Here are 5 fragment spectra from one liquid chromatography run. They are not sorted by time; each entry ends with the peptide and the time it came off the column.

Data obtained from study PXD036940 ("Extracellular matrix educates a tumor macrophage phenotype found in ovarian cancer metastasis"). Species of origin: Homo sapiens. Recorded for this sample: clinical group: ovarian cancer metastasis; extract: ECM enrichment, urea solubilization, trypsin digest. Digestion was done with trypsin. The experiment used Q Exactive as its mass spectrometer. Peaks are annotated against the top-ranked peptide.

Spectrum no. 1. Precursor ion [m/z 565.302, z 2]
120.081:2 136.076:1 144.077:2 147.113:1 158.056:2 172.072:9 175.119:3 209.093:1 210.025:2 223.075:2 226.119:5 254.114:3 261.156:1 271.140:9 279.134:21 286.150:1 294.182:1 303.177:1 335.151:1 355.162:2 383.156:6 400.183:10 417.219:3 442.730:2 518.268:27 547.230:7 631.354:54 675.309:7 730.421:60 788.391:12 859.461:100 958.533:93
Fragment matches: y1 175.119; y2 303.177; y3 417.219; y4 518.268; y5 631.354; y6 730.421; y7 859.461; y8 958.533; b1 172.072; b2 271.140; b3 400.183; y2-NH3 286.150; b2-NH3 254.114; b3-NH3 383.156; a1 144.077
Assignment: (carb)-QVEVLTNQR [very likely]
Eluted at 62.6 min

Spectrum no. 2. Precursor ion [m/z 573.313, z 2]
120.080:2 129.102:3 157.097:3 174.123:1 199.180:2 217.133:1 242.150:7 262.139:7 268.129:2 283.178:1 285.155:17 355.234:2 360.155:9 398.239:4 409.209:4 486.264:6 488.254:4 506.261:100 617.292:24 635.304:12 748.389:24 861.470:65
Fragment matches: y2 262.139; y3 409.209; y4 506.261; y5 635.304; y6 748.389; y7 861.470; b1 157.097; b2 285.155; b3 398.239; y4-H2O 488.254; y5-H2O 617.292; y8-H2O²⁺ 486.264; b2-NH3 268.129; a1 129.102; QL internal 242.150; QLL internal 355.234; PFD internal 360.155; imm(F) 120.080
Assignment: (carb)-LQLLEPFDK [very likely]
Eluted at 123.4 min

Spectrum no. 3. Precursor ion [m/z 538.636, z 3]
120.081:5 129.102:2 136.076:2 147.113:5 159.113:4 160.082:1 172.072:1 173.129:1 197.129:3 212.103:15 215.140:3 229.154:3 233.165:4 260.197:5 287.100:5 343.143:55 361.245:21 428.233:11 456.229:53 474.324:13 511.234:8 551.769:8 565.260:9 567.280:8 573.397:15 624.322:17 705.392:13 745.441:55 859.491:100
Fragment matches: y1 147.113; y2 260.197; y3 361.245; y4 474.324; y5 573.397; y7 745.441; y8 859.491; b2 212.103; b3 343.143; b4 456.229; y1-H2O 129.102; y4-NH3²⁺ 229.154; a4 428.233; NG internal 172.072; IT-H2O internal 197.129; IT internal 215.140; NGD internal 287.100
Assignment: PNMIISVNGDVITIK [near certain]
Eluted at 96.6 min

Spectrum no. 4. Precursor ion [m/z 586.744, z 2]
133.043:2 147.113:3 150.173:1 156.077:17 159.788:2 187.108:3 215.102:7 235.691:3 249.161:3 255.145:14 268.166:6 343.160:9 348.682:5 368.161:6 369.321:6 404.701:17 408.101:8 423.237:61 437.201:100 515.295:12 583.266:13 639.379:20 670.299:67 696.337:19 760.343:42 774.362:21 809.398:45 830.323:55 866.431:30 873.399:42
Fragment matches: y1 156.077; y2 255.145; y4 423.237; y5 583.266; y6 670.299; y7 830.323; b2 215.102; b3 343.160; a2 187.108; PAV internal 268.166; C(cam)SC(cam) internal 408.101; imm(C(cam)) 133.043
Assignment: VDQC(cam)SC(cam)PAVH [near certain]
Eluted at 27.2 min

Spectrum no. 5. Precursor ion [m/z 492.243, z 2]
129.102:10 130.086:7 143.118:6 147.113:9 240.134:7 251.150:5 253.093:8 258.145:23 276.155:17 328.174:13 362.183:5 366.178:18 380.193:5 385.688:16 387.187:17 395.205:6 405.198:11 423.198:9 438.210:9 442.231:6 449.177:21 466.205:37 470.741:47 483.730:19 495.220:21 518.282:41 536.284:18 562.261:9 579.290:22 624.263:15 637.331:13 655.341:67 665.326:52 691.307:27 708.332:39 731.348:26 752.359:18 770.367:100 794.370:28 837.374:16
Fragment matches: y1 147.113; y2 276.155; y3 405.198; y4 518.282; y5 655.341; y5²⁺ 328.174; y6 770.367; y6²⁺ 385.688; y7²⁺ 442.231; b4 466.205; b5 579.290; b6 708.332; b7 837.374; y1-H2O 129.102; y1-NH3 130.086; y2-H2O 258.145; y3-H2O 387.187; y5-H2O 637.331; y6-H2O 752.359; a4 438.210; p-NH3²⁺ 483.730; HL internal 251.150; DH internal 253.093; HLE-H2O internal 362.183; LDH internal 366.178; HLE internal 380.193; DHLE internal 495.220
Assignment: (carb)-GLDHLEEK [very likely]
Eluted at 47.1 min